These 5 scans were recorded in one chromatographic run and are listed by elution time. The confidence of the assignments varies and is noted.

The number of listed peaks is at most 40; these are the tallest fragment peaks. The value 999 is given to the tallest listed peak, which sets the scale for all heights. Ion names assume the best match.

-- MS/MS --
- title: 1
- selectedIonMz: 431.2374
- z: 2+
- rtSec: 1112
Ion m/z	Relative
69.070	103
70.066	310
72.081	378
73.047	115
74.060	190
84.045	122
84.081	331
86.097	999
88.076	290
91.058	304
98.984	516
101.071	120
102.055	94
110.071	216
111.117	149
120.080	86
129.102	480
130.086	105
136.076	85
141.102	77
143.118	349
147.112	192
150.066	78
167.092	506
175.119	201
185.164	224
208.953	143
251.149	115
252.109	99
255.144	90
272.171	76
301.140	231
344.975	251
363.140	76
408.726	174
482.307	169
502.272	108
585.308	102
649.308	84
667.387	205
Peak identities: 175.119 y1 +R | 272.171 y2 +P | 482.307 y4 +PI | 667.387 y6 +GQ | 252.109 b2 +[Carbamidomethyl]-HG | 255.144 y2-NH3 | 363.140 b3-NH3 | 167.092 a1 | 70.066 imm. P | 84.045 imm. Q-NH3 | 86.097 imm. L/I | 101.071 imm. Q | 110.071 imm. H
Matches:
1) [Carbamidomethyl]-HGQPIPR	50%
2) H[Carbamidomethyl]GQPIPR	25%
3) another sequence or form	25%
The doubt is over which residue is modified.
Neutral mass: 860.460 Da

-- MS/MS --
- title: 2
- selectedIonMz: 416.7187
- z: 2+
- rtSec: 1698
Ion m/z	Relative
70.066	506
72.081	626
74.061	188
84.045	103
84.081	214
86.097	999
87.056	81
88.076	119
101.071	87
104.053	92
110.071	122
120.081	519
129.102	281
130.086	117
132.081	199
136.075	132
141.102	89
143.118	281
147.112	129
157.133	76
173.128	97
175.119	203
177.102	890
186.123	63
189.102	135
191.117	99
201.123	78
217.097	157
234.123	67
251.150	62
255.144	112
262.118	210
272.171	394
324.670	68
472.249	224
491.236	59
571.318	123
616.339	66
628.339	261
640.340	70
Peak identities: 175.119 y1 +R | 272.171 y2 +P | 472.249 y4 +AE | 571.318 y5 +V | 628.339 y6 +G | 262.118 b2 +[Carbamidomethyl]-FG | 255.144 y2-NH3 | 177.102 a1 | 234.123 a2 | 70.066 imm. P | 72.081 imm. V | 84.045 imm. E-H2O | 120.081 imm. F
Matches:
1) [Carbamidomethyl]-FGVAEPR	85%
2) another sequence or form	15%
Error: -1.3 ppm
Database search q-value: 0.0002
Neutral mass: 831.423 Da

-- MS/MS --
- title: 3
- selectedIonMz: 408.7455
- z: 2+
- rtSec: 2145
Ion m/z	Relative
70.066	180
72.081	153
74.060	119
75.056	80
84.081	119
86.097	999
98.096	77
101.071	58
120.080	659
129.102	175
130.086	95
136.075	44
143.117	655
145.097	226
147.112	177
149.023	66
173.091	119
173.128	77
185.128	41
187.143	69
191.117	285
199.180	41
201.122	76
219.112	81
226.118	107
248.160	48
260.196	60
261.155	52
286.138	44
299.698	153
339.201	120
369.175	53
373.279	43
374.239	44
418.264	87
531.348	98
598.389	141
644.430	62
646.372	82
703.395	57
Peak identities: 147.112 y1 +K | 260.196 y2 +I | 418.264 y4 +SA | 531.348 y5 +L | 646.372 y6 +D | 286.138 b2 +[Carbamidomethyl]-ID | 129.102 y1-H2O | 130.086 y1-NH3 | 201.122 y4-NH3 2+ | 143.117 a1 | 185.128 int(AI) | 84.081 imm. K-NH3 | 86.097 imm. L/I
Matches:
1) [Carbamidomethyl]-IDLSAIK	70%
2) another sequence or form	30%
Neutral mass: 815.476 Da

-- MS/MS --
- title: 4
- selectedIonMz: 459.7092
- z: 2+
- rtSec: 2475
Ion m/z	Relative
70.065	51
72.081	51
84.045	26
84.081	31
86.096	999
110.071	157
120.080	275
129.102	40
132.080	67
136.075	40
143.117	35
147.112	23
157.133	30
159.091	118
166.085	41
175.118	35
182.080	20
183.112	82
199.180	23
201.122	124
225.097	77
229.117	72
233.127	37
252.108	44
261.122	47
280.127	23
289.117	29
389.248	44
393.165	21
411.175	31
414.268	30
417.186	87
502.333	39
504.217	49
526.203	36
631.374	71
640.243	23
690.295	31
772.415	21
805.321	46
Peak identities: 166.085 y1 +F | 280.127 y2 +N | 417.186 y3 +H | 504.217 y4 +S | 690.295 y5 +W | 805.321 y6 +D | 229.117 b2 +LD | 201.122 a2 | 225.097 int(SH) | 252.108 int(HN) | 393.165 int(WSH-H2O) | 411.175 int(WSH) | 526.203 int(DWSH) | 86.096 imm. L/I | 110.071 imm. H | 120.080 imm. F | 159.091 imm. W
Matches:
1) LDWSHNF	95%
Error: +0.7 ppm
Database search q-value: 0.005
Neutral mass: 917.404 Da
Cleavage: one end was not made by the enzyme

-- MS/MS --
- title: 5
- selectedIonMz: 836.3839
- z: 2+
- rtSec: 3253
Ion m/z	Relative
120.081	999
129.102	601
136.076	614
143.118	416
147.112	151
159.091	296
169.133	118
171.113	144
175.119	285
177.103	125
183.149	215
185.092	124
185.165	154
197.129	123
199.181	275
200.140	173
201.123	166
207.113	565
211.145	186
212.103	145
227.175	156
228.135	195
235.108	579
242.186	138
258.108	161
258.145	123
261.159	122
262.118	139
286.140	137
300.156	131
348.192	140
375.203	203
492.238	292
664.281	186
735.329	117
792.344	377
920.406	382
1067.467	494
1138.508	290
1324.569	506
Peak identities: 175.119 y1 +R | 492.238 y3 +MW | 664.281 y5 +GD | 735.329 y6 +A | 792.344 y7 +G | 920.406 y8 +Q | 1067.467 y9 +F | 1138.508 y10 +A | 1324.569 y12 +GE | 235.108 b2 +SF | 348.192 b3 +I | 207.113 a2 | 143.118 int(IG-CO) | 171.113 int(IG) | 258.108 int(GEA) | 261.159 int(FI) | 300.156 int(IGE) | 120.081 imm. F | 159.091 imm. W
Matches:
1) SFIGEAFQGAGDMWR	99%
Error: +1.3 ppm
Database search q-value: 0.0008
Neutral mass: 1670.753 Da
Cleavage: one end was not made by the enzyme

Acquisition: Experimental condition: material: liver. The peptides result from digestion with trypsin. Fragmentation | HCD.